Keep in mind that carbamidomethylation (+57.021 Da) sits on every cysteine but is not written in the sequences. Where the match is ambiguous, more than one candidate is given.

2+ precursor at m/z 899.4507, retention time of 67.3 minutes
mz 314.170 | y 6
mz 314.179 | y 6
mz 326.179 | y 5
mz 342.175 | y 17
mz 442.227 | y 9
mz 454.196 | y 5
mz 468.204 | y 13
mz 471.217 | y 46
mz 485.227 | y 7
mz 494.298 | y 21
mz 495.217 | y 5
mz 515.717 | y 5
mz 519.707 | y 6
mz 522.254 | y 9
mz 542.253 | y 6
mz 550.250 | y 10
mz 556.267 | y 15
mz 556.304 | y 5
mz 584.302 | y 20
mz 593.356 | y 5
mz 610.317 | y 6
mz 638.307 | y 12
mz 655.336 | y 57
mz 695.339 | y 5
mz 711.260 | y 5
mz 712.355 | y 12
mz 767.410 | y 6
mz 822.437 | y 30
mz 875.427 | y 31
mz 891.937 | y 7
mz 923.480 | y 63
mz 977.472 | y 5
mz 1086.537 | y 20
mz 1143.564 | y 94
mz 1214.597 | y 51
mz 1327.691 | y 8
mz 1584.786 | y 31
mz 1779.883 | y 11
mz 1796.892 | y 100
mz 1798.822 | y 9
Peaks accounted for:
- y4, 494.298
- y5, 593.356
- y8, 822.437
- y9, 923.480
- y10, 1086.537
- y11, 1143.564
- y12, 1214.597
- y13, 1327.691
- y15, 1584.786
- b3, 342.175
- b4, 471.217
- b5, 584.302
- b6, 655.336
- b7, 712.355
- b8, 875.427
- b4-NH3, 454.196
- b6-NH3, 638.307
- b7-NH3, 695.339
- a3, 314.179
- a5, 556.304
- int ELA, 314.170
- int QELA, 442.227
Likeliest peptide: VNQELAGYTGGDVSFLK
Reliability: 99%
Mass error: -4.2 ppm; Matched intensity: 71%; Protein match: Sorting and assembly machinery component 50 homolog (SAMM50, Q2HJ55); Position in protein: 281-297; Protein's organism: Bos taurus; Observed mass: 1796.887 Da

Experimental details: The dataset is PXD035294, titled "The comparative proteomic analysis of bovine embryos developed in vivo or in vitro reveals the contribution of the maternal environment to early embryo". Derived from Bos taurus. The digesting enzyme was trypsin. Instrument used: timsTOF.